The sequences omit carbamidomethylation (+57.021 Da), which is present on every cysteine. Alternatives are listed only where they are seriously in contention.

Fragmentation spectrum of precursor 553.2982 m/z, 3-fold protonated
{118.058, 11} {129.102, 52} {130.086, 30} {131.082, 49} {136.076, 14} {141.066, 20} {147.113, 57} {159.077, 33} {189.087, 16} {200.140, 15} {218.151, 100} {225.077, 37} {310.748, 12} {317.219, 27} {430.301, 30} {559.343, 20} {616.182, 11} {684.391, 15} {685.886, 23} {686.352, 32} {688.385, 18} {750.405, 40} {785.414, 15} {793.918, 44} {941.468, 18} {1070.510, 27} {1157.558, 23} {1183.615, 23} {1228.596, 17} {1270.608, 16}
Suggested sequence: ASELRELGNEELVAK
Confidence: secure, 99%
Molecular formula: C70H120N20O26 | Intensity explained: 74% | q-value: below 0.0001 | Organism: Streptomyces peucetius
Labelled peaks:
147.113	y1
218.151	y2
317.219	y3
430.301	y4
559.343	y5
688.385	y6
685.886	y12++
750.405	y13++
793.918	y14++
159.077	b2
686.352	b6
1228.596	b11
129.102	y1-H2O
130.086	y1-NH3
200.140	y2-H2O
785.414	y7-NH3
141.066	b2-H2O
131.082	a2

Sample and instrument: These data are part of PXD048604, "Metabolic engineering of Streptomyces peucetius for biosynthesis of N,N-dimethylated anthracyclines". The sample was prepared from Streptomyces peucetius subsp. caesius. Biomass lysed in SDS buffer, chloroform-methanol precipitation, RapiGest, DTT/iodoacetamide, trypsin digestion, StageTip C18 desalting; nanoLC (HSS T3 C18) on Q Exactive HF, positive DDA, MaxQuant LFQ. Proteolytic enzyme: trypsin. Fragmentation was carried out by HCD, with Q Exactive HF as the instrument.